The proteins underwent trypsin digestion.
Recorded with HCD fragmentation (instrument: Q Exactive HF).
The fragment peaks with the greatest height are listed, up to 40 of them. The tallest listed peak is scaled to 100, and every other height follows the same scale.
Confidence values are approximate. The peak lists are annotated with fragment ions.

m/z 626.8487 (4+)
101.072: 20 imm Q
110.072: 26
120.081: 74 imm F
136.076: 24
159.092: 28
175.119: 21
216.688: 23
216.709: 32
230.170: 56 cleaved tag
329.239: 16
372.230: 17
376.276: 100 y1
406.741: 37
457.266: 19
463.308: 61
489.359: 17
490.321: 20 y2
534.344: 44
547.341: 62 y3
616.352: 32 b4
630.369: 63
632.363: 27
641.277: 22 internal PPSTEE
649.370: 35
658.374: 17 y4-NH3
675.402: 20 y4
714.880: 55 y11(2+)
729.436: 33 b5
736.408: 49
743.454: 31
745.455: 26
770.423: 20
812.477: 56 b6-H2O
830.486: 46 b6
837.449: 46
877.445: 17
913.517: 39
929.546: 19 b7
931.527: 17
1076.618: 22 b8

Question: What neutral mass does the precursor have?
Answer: From (m/z − 1.00728) × 4 we get 2503.366 Da.

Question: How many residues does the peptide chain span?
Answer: A total of 19 residues.

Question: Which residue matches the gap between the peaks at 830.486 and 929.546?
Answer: Observed 99.060, residue mass 99.068, matched to valine (V).

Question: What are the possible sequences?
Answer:
* (+229.16)-STPTLTVFPPSTEELQGNK(+229.16) 99%

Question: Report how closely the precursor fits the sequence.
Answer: +3.2 ppm, based on a calculated m/z of 626.8467.

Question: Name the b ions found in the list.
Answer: b4, b5, b6, b7 and b8.

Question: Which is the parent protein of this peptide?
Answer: Ig lambda-2 chain C region (P20767), residues 4 to 22; the same sequence is also encoded elsewhere (other genes: 1).

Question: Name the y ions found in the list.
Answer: y1, y2, y3, y4 and y11.